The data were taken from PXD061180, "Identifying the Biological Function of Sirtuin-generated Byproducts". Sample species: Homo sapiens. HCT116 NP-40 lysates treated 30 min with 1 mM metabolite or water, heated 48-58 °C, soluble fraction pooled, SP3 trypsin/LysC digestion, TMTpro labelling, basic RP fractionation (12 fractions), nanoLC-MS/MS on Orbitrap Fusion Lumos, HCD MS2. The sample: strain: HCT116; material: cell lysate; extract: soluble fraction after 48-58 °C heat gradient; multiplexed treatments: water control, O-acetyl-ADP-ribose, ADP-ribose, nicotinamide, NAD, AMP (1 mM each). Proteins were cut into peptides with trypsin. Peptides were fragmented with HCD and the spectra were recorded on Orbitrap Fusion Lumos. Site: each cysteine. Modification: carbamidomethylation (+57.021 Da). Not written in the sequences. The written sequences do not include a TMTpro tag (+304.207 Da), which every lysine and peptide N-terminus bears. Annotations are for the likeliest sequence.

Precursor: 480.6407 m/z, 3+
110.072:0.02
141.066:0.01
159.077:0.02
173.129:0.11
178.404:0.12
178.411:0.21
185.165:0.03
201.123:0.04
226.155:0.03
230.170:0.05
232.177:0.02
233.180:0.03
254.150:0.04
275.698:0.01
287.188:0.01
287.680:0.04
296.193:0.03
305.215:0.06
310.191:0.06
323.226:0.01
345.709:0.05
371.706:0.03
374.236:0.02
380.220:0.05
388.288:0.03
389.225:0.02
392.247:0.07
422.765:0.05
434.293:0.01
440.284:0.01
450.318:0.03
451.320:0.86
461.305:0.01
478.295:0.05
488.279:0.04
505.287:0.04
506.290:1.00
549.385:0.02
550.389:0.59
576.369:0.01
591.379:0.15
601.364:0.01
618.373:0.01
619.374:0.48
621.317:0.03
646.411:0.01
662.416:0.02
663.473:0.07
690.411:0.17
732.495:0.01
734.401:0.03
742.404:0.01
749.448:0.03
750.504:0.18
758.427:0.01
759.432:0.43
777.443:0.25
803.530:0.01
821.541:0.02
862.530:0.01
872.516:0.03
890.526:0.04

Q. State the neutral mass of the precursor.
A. It comes to 1438.900 Da, via (m/z − 1.00728) × 3.

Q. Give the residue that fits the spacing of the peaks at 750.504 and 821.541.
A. The match is alanine (A): gap 71.037, residue mass 71.037.

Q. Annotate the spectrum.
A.
451.320,y1
550.389,y2
275.698,y2(2+)
663.473,y3
750.504,y4
821.541,y5
392.247,b1
506.290,b2
619.374,b3
690.411,b4
777.443,b5
890.526,b6
434.293,y1-NH3
732.495,y4-H2O
803.530,y5-H2O
488.279,b2-H2O
601.364,b3-H2O
759.432,b5-H2O
872.516,b6-H2O
478.295,a2
591.379,a3
662.416,a4
749.448,a5
862.530,a6
141.066,AS-H2O internal
159.077,AS internal
173.129,SL-CO internal
201.123,SL internal
305.215,whole tag

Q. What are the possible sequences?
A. SNIASLVK
Match probability: 99%

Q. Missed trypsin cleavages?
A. Zero missed sites.